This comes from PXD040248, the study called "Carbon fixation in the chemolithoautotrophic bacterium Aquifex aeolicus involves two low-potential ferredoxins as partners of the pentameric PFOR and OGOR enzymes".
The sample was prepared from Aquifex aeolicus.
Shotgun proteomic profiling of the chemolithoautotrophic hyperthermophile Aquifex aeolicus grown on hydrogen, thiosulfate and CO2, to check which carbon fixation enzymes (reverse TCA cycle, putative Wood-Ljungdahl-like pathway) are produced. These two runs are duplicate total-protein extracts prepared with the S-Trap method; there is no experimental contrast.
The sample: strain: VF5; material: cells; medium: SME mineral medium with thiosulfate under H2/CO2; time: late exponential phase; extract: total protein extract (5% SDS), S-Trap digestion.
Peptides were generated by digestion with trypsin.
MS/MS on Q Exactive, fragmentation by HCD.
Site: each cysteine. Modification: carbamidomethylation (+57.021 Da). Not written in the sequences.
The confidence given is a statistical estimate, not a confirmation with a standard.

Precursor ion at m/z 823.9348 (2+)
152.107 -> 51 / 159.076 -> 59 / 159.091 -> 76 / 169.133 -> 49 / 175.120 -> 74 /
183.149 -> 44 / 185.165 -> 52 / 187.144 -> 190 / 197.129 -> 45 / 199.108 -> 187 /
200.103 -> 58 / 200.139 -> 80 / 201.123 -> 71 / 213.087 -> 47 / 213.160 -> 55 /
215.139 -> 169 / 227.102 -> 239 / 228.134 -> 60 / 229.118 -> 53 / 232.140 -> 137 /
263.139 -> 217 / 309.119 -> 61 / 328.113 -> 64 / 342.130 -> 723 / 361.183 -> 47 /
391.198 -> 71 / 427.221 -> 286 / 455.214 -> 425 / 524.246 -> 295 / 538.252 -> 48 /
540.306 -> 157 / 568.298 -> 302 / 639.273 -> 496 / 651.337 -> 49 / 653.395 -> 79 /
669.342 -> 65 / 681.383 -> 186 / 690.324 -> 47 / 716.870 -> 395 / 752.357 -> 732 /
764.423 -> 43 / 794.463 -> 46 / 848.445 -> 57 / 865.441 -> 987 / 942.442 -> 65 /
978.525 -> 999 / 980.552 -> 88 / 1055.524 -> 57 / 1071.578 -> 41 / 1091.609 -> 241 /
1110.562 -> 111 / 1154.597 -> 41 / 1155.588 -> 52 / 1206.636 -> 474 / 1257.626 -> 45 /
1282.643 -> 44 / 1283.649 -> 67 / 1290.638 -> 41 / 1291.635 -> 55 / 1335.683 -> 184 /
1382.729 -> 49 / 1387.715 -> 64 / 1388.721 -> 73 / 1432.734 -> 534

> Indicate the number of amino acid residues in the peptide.
Residues: 14.

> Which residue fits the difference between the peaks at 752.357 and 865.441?
The residue mass of leucine or isoleucine (L/I) is 113.084, which matches the gap of 113.084.

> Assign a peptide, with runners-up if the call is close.
LTPEDILLIDYEGR, secure, 99%

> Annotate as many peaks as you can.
{"175.120": "y1", "232.140": "y2", "361.183": "y3", "524.246": "y4", "639.273": "y5", "752.357": "y6", "865.441": "y7", "978.525": "y8", "1091.609": "y9", "1206.636": "y10", "1335.683": "y11", "1432.734": "y12", "716.870": "y12²⁺", "215.139": "b2", "669.342": "b6", "197.129": "b2-H2O", "538.252": "b5-H2O", "651.337": "b6-H2O", "764.423": "b7-H2O", "187.144": "a2", "199.108": "int(TP)", "201.123": "int(DI-CO)", "227.102": "int(PE)", "229.118": "int(DI)", "342.130": "int(PED)", "455.214": "int(PEDI)", "568.298": "int(PEDIL)", "681.383": "int(PEDILL)"}

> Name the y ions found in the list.
y1, y2, y3, y4, y5, y6, y7, y8, y9, y10, y11 and y12.

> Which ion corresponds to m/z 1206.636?
The signal at m/z 1206.636 is annotated y10: the last 10 residues (DILLIDYEGR), charge 1+.